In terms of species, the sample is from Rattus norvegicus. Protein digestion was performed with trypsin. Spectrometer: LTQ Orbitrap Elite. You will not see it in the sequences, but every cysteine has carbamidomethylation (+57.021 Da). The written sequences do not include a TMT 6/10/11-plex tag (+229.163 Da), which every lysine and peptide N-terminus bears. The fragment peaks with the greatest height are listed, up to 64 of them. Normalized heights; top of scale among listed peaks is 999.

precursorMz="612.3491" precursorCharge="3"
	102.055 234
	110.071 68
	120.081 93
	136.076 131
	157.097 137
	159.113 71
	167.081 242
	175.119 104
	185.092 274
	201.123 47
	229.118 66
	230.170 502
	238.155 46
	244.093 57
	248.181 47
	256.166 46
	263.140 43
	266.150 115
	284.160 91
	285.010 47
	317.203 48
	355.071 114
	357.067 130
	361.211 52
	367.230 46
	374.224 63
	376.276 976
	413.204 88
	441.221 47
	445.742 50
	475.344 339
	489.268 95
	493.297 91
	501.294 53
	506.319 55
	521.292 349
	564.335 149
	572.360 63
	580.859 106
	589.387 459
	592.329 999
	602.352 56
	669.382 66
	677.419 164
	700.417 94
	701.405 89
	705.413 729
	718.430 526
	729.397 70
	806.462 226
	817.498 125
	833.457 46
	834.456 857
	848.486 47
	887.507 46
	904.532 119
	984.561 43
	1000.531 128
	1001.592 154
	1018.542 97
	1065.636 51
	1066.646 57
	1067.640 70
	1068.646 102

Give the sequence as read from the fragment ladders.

Precursor neutral mass is 1834.025 Da (m/z 612.3491, charge state 3+).

y series, read from the C-terminus, beginning at water plus a proton (19.018):
y1 376.276: +357.258 = K(+229.16)
y2 475.344: +99.068 = V
y3 589.387: +114.043 = N
y4 718.430: +129.043 = E
y5 817.498: +99.068 = V
y6 904.532: +87.034 = S
y7 1001.592: +97.060 = P
How far from the last y ion to MH+? 833.44 = unidentified residues

Starting from a proton (1.007), the b series reads from the N-terminus:
b1 317.203: +316.196 = S with the terminal +229.16
b2 374.224: +57.021 = G
b3 521.292: +147.068 = F
b4 592.329: +71.037 = A
b5 705.413: +113.084 = L/I
b6 834.456: +129.043 = E
b8 1018.542: +184.086 = a gap (could be P + S, in either order)

Peptide match SGFALEPSVENVK; calc. mass 1834.024 Da. The steps do not tell L from I, so the letters chosen there are not shown by the ladders.

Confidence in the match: very high, 99%
What each peak is: 592.33 = b4, 376.28 = y1, 834.46 = b6, 705.41 = b5, 718.43 = y4, 230.17 = tag ion, 589.39 = y3, 521.29 = b3, 475.34 = y2, 185.09 = int. PS, 167.08 = int. PS-H2O, 102.06 = immonium E, 806.46 = a6, 677.42 = a5, 1001.59 = y7, 564.34 = a4, 157.10 = int. PS-CO, 1000.53 = b8-H2O, 817.50 = y5, 904.53 = y6, 266.15 = int. PSV-H2O, 1018.54 = b8, 700.42 = y4-H2O, 120.08 = immonium F, 284.16 = int. PSV, 493.30 = a3, 701.41 = y4-NH3, 413.20 = int. EPSV, 229.12 = int. VE, 374.22 = b2, 572.36 = y3-NH3, 244.09 = int. EN, 501.29 = y7++, 317.20 = b1, 201.12 = int. VE-CO, 887.51 = y6-NH3, 984.56 = y7-NH3